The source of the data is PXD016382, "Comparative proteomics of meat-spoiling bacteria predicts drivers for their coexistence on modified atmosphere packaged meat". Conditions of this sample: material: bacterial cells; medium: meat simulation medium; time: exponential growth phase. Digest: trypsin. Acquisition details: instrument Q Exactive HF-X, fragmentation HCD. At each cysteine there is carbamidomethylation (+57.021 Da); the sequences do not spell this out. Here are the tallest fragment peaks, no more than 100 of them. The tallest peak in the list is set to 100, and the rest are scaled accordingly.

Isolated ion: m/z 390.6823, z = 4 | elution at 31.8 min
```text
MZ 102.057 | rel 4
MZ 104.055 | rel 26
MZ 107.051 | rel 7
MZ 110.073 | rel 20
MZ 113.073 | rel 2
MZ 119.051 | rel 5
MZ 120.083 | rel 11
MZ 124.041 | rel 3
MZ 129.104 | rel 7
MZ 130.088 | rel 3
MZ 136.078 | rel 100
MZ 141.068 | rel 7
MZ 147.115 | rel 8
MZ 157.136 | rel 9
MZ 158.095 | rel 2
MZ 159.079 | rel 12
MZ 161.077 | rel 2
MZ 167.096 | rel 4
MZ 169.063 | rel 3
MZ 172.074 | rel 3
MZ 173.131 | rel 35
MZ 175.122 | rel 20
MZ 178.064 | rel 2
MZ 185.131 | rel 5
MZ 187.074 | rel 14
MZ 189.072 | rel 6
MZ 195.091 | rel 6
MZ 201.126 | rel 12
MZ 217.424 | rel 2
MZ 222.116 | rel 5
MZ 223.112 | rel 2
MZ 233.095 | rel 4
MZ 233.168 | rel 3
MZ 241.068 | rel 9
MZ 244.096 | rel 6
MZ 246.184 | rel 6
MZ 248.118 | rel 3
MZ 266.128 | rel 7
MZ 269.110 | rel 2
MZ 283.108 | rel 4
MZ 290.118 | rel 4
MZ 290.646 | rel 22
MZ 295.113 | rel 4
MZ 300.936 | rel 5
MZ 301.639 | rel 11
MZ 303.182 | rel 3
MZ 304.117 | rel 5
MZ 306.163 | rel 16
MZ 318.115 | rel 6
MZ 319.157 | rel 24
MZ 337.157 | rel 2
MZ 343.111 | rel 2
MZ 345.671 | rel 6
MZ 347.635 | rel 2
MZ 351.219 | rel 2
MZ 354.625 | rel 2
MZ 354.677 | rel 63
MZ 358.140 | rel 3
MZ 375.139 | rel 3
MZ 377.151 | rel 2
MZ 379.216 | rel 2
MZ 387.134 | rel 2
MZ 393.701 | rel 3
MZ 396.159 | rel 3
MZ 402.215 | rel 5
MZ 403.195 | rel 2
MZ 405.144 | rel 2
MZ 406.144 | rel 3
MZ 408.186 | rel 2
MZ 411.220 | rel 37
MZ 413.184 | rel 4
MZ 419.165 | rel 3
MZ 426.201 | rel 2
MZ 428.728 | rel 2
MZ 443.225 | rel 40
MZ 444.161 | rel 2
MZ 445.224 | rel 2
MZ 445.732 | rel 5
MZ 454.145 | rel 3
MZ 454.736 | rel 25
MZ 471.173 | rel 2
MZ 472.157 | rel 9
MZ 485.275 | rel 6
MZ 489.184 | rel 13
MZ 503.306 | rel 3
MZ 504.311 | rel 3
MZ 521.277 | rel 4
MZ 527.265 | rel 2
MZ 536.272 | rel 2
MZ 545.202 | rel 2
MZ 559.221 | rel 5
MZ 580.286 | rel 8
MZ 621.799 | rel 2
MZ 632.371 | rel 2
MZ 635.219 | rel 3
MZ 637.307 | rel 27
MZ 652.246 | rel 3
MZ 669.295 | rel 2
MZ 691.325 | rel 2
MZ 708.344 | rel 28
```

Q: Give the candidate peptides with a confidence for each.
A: MGEGNYSLAGHHMR (prob. 99%)

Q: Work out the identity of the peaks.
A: [(102.057, "imm E"), (104.055, "imm M"), (110.073, "imm H"), (136.078, "imm Y"), (157.136, "internal LA-CO"), (158.095, "y1-NH3"), (159.079, "internal GE-CO"), (161.077, "a2"), (167.096, "internal GH-CO"), (169.063, "internal GE-H2O"), (172.074, "internal GN"), (173.131, "internal SL-CO"), (175.122, "y1"), (185.131, "internal LA"), (187.074, "internal GE"), (189.072, "b2"), (195.091, "internal GH"), (201.126, "internal SL"), (222.116, "y3++"), (244.096, "internal GEG"), (266.128, "internal AGH"), (269.110, "internal HM"), (290.118, "a3"), (290.646, "y4++"), (306.163, "y2"), (318.115, "b3"), (319.157, "y5++"), (354.677, "y6++"), (358.140, "internal GEGN"), (375.139, "b4"), (379.216, "internal LAGH"), (411.220, "y7++"), (426.201, "y3-NH3"), (443.225, "y3"), (445.732, "y8-H2O++"), (454.736, "y8++"), (471.173, "b5-H2O"), (472.157, "b5-NH3"), (489.184, "b5"), (527.265, "y9-H2O++"), (536.272, "y9++"), (580.286, "y4"), (621.799, "y11++"), (635.219, "b6-NH3"), (637.307, "y5"), (652.246, "b6"), (691.325, "y6-NH3"), (708.344, "y6")]

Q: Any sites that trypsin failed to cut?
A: Zero missed sites.